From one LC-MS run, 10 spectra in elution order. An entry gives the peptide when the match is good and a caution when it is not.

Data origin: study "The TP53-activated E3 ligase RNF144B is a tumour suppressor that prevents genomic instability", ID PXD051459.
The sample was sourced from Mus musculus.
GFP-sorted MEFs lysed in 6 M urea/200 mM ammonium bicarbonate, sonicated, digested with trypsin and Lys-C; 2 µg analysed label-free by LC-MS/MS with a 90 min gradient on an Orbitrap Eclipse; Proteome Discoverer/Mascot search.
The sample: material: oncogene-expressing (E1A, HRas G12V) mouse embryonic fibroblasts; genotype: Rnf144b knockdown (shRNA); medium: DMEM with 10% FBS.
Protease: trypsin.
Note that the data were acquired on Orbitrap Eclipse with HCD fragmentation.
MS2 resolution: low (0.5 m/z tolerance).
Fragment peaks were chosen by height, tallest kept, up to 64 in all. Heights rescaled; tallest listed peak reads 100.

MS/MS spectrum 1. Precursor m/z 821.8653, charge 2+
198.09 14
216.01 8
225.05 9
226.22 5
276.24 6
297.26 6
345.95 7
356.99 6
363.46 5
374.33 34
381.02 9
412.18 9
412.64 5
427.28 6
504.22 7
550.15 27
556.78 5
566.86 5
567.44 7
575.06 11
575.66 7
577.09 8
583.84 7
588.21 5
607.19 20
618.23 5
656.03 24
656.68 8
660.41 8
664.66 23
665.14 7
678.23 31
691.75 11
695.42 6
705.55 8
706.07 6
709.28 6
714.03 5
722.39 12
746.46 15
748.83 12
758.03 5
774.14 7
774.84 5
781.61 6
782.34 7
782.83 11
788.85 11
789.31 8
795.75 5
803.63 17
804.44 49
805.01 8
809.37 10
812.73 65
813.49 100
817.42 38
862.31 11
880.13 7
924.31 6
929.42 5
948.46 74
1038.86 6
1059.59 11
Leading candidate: QSVN[+0.9840]HQMAQEDAQR
P(correct): 99%
Intensity explained: 46%
Interpreted peaks: 198.09: b2-H2O, 216.01: b2, 297.26: b3-H2O, 374.33: y3, 412.18: b4-H2O, 550.15: b5-NH3, 567.44: b5, 607.19: y10++, 618.23: y5, 656.03: y11-H2O++, 678.23: b6-NH3, 695.42: b6, 746.46: y6, 758.03: y13++, 809.37: b7-NH3, 812.73: p-H2O++, 817.42: y7, 948.46: y8, 1059.59: y9-NH3

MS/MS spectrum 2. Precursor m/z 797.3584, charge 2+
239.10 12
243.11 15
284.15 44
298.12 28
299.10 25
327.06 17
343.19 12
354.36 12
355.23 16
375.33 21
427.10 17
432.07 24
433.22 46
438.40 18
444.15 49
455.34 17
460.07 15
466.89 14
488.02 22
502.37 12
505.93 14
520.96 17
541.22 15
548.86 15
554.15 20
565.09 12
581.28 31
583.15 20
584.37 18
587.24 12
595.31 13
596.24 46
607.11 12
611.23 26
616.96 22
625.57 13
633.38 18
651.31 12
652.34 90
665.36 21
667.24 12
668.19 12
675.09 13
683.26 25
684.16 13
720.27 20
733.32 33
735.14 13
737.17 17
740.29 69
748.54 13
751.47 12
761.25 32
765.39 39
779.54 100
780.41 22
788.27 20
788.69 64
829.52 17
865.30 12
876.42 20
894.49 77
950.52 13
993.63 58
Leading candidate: NGGN[+0.9840]QEVEIAHC[+57.0215]HK
P(correct): 50%
Lower-ranked matches: N[+0.9840]GGNQEVEIAHC[+57.0215]HK (prob. 35%); NGGNQ[+0.9840]EVEIAHC[+57.0215]HK (prob. 10%)
Interpreted peaks for the first candidate: 284.15: y2, 327.06: b4-NH3, 444.15: y3, 581.28: y4, 583.15: b6-H2O, 652.34: y5, 683.26: b7-NH3 or y11++, 740.29: y13++, 765.39: y6, 788.69: p-H2O++, 876.42: y7-H2O, 894.49: y7, 993.63: y8

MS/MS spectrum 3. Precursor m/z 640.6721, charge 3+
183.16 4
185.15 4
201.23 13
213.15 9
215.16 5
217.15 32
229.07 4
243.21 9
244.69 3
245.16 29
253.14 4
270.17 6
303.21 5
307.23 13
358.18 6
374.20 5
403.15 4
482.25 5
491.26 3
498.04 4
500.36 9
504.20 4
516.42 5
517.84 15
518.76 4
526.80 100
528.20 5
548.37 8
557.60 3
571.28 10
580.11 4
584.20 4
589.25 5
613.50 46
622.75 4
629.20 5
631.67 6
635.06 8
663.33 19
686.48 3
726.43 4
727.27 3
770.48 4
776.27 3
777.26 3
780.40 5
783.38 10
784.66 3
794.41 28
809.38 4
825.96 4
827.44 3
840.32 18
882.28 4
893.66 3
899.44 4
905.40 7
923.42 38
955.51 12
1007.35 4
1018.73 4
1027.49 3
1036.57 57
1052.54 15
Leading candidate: RALDDGVGN[+0.9840]QLGALVHQR
P(correct): 50%
Interpreted peaks: 303.21: y2, 571.28: b5, 780.40: y7, 809.38: b16++, 893.66: y8, 899.44: b9, 1027.49: b10

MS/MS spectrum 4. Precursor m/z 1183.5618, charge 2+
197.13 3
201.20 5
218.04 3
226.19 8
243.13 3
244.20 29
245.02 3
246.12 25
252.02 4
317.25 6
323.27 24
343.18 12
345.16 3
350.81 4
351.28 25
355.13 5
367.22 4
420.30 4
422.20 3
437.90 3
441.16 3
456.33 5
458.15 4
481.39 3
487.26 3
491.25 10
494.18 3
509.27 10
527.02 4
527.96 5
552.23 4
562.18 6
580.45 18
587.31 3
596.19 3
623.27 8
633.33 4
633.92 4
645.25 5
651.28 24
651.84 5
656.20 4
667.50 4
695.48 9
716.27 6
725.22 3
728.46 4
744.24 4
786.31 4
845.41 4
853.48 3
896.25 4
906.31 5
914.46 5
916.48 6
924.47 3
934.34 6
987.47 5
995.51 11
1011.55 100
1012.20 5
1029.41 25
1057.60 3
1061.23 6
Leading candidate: GGMVPGPVSAAAPASEAAEEEDVPK
P(correct): 99%
Intensity explained: 43%
Interpreted peaks: 218.04: a3, 226.19: y2-H2O, 244.20: y2, 246.12: b3, 317.25: a4, 343.18: y3, 345.16: b4, 587.31: y5, 695.48: b8, 845.41: y7, 853.48: b10, 916.48: y8, 924.47: b11, 987.47: y9, 995.51: b12, 1011.55: y21++

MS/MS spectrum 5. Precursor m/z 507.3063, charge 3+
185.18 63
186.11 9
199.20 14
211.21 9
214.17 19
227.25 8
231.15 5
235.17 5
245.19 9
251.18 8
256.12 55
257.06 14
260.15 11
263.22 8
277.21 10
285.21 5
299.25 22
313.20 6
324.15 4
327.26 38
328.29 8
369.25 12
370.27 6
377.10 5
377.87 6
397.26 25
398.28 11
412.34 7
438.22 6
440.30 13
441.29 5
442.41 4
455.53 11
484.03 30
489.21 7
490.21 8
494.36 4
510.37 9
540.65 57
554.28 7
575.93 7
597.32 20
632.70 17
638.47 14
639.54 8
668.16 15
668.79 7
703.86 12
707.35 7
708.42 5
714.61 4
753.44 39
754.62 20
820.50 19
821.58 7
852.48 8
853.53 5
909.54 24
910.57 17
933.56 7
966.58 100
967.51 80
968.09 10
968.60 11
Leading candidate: LAAAILGGVDQIHIK picked at isotope +1
P(correct): 90%
Intensity explained: 64%
Interpreted peaks: 185.18: b2, 199.20: y3++, 256.12: b3, 260.15: y2, 277.21: b6++, 299.25: a4, 327.26: b4, 397.26: y3, 412.34: a5, 440.30: b5, 455.53: y8++, 484.03: y9++, 510.37: y4, 540.65: y10++, 597.32: y11++, 632.70: y12++, 638.47: y5, 668.16: y13++, 703.86: y14++, 753.44: y6, 754.62: y6 isotope, 852.48: y7, 853.53: y7 isotope, 909.54: y8, 910.57: y8 isotope, 966.58: y9

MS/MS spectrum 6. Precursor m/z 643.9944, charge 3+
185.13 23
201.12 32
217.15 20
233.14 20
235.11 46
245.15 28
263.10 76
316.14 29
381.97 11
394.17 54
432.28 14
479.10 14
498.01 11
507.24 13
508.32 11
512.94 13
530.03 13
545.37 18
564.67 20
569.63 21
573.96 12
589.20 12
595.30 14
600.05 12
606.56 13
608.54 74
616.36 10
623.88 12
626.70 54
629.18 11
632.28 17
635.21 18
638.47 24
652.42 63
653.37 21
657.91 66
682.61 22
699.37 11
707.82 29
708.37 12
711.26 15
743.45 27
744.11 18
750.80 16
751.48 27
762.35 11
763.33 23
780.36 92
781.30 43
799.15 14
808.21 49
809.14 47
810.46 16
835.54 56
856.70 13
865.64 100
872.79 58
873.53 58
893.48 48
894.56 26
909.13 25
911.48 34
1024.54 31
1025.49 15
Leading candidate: SLDEAYLNITQHLQER
P(correct): 99%
Intensity explained: 25%
Interpreted peaks: 201.12: b2, 316.14: b3, 432.28: y3, 512.94: y8++, 545.37: y4, 626.70: y10++, 707.82: y11++, 743.45: y12++, 808.21: y13++, 810.46: y6, 865.64: y14++, 911.48: y7, 1024.54: y8, 1025.49: y8 isotope

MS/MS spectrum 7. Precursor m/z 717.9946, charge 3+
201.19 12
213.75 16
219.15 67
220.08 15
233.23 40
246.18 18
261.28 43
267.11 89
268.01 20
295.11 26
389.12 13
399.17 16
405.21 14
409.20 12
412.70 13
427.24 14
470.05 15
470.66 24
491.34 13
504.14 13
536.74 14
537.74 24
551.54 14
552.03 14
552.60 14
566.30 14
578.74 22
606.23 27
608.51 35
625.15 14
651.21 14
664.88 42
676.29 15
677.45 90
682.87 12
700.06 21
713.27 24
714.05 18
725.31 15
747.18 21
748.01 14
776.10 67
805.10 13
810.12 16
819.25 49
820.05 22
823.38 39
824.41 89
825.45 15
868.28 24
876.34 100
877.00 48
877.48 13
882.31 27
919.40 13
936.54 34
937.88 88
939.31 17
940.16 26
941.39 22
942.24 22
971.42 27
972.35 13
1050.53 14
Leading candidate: DPNDHTVC[+57.0215]YLLFAN[+0.9840]QSEK
P(correct): 85%
Intensity explained: 20%
Interpreted peaks: 491.34: y4, 552.03: b9++, 606.23: y5, 608.51: b10++, 664.88: b11++, 677.45: y6, 824.41: y7, 825.45: y7 isotope, 939.31: b8 or b16++, 1050.53: y9

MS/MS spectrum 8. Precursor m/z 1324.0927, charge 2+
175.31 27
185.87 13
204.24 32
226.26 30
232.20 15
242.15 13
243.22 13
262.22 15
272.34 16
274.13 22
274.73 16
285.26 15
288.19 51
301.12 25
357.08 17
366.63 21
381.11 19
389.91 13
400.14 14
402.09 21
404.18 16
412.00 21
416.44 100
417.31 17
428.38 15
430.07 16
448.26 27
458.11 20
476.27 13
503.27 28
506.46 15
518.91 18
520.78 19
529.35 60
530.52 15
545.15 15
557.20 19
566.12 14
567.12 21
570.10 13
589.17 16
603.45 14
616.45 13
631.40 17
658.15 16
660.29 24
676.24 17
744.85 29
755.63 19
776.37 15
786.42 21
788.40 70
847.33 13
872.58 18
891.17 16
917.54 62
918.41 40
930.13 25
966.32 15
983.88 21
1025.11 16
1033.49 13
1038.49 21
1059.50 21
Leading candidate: WTC[+57.0215]ASSSSSPQYNIC[+57.0215]EQMIQIR picked at isotope +1
P(correct): 90%
Intensity explained: 38%
Interpreted peaks: 175.31: y1, 288.19: b2 or y2, 416.44: y3, 417.31: y3 isotope, 430.07: b3-H2O, 448.26: b3, 529.35: y4, 530.52: y4 isotope, 660.29: y5, 788.40: y6, 917.54: y7, 918.41: y7 isotope, 1033.49: b10-H2O, 1059.50: y8-H2O

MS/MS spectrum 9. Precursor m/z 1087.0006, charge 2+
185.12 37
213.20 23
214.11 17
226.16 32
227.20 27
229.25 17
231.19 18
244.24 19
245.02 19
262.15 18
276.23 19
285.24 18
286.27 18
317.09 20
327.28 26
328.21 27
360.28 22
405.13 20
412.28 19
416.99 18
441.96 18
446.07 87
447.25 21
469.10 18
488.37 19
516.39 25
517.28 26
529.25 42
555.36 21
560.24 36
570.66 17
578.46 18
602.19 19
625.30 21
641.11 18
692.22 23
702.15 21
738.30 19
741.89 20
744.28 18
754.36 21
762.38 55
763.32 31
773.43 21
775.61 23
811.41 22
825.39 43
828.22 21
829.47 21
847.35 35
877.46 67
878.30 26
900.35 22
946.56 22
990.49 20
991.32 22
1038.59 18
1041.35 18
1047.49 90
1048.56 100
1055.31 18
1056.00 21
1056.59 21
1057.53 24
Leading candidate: ETFGVN[+0.9840]NTVYGIDAMNPSSR
P(correct): 45%
Lower-ranked matches: ETFGVNN[+0.9840]TVYGIDAMNPSSR (prob. 40%)
Interpreted peaks for the first candidate: 231.19: b2, 262.15: y2, 446.07: y4, 447.25: y4 isotope, 560.24: y5, 762.38: y7, 847.35: b8-NH3, 877.46: y8, 878.30: y8 isotope, 990.49: y9, 1047.49: y10

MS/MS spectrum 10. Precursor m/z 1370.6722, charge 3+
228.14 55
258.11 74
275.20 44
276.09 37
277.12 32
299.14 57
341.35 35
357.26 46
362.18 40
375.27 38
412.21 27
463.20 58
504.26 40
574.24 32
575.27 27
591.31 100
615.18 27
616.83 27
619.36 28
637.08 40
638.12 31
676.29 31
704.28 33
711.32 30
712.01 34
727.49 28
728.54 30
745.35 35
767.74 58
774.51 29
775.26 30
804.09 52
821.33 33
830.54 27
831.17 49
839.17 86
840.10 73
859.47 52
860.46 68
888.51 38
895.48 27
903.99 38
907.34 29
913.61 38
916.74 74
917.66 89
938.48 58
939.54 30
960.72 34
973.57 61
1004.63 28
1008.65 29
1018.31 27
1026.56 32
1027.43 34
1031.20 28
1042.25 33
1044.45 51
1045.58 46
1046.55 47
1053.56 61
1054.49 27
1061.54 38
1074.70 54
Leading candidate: KLDLN[+0.9840]C[+57.0215]DGQLDFQEFLNLIGGLAIAC[+57.0215]HDSFIQTSQK
P(correct): 55%
Lower-ranked matches: KLDLNC[+57.0215]DGQLDFQEFLN[+0.9840]LIGGLAIAC[+57.0215]HDSFIQTSQK (prob. 20%); KLDLNC[+57.0215]DGQLDFQEFLNLIGGLAIAC[+57.0215]HDSFIQTSQK picked at isotope +1 (prob. 10%)
Interpreted peaks for the first candidate: 275.20: y2, 357.26: b3, 362.18: y3, 463.20: y4, 591.31: y5, 704.28: y6, 711.32: y12++ or b12++, 745.35: b6, 775.26: b13++, 860.46: b7, 938.48: y8, 939.54: y8 isotope, 973.57: y18++, 1026.56: b17++, 1053.56: y9, 1054.49: y9 isotope